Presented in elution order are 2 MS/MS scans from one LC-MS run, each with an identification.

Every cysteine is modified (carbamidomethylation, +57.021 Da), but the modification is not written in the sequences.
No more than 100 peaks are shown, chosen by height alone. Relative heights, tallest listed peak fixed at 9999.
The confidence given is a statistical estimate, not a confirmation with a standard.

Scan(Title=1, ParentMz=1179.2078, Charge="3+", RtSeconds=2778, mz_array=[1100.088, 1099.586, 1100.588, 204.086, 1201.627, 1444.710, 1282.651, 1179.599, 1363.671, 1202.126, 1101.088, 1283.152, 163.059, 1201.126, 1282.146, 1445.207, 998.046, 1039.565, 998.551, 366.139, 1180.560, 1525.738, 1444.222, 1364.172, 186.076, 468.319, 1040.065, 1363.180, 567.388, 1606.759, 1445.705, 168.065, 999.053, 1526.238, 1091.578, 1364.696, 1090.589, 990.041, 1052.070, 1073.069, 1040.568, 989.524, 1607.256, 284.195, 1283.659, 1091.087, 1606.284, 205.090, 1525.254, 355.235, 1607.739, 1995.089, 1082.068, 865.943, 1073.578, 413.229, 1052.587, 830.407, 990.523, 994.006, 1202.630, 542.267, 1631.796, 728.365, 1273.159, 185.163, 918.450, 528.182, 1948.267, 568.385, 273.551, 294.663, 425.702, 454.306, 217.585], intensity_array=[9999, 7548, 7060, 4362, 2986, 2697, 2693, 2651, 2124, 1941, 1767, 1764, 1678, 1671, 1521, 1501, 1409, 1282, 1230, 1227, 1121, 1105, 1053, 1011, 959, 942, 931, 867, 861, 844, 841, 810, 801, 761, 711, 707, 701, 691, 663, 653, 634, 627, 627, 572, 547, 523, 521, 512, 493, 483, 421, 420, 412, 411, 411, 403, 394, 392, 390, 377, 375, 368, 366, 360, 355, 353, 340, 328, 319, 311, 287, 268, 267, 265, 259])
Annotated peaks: 168.065: HexNAc-2H2O oxonium; 185.163: a2; 186.076: HexNAc-H2O oxonium; 204.086: HexNAc oxonium; 205.090: HexNAc oxonium+i; 284.195: b3; 355.235: VALA internal; 366.139: HexHexNAc oxonium; 413.229: y3; 468.319: b5; 528.182: Hex2HexNAc oxonium; 542.267: y4; 567.388: b6; 728.365: y6; 998.046: Y0^2; 998.551: Y0^2+i; 999.053: Y0^2+2i; 1099.586: Y1^2; 1100.088: Y1^2+i; 1100.588: Y1^2+2i; 1101.088: Y1^2+3i; 1201.126: Y2^2; 1201.627: Y2^2+i; 1202.126: Y2^2+2i; 1202.630: Y2^2+3i; 1282.146: Y3^2; 1282.651: Y3^2+i; 1283.152: Y3^2+2i; 1283.659: Y3^2+3i; 1363.180: Y4^2; 1363.671: Y4^2+i; 1364.172: Y4^2+2i; 1444.222: Y5^2; 1995.089: Y0
Matches:
1. LVALAVIDEKN(+1540.53)TSVEHTR | fairly confident, 90%
Elemental formula: C144H243N27O74; Precursor error: -1.9 ppm; Bonds covered: 6 of 17; Source protein: Protein disulfide-isomerase TMX3 (TMX3, Q96JJ7); Taxon: Homo sapiens; Measured neutral mass: 3534.602 Da; Residues the ladder does not order: L1-A3, L4-A5, I7-T12, S13-V14, H16-R18

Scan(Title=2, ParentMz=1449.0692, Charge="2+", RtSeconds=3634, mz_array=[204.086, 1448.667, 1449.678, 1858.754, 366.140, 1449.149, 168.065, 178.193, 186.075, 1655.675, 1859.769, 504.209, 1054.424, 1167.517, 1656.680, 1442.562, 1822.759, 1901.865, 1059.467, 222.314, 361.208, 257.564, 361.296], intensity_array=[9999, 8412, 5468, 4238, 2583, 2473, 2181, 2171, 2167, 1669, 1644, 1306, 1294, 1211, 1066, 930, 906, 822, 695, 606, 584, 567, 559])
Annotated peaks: 168.065: HexNAc-2H2O oxonium; 186.075: HexNAc-H2O oxonium; 204.086: HexNAc oxonium; 366.140: HexHexNAc oxonium; 1054.424: y9; 1167.517: y10; 1442.562: y12; 1655.675: Y0; 1656.680: Y0+i; 1858.754: Y1; 1859.769: Y1+i
Matches:
1. NVCDICTDDLMGSR with an N-glycan of about 1241 Da, composition not settled | fairly confident, 90%
Measured neutral mass: 2896.124 Da

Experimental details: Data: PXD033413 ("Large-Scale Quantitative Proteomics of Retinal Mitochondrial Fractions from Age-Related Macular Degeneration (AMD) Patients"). Sample origin: Homo sapiens. Recorded for this sample: material: retinal pigment epithelium, organelle-enriched fraction; clinical group: no AMD (Minnesota Grading System stage 1). Digestion was done with trypsin. MS instrument: Orbitrap Fusion Lumos.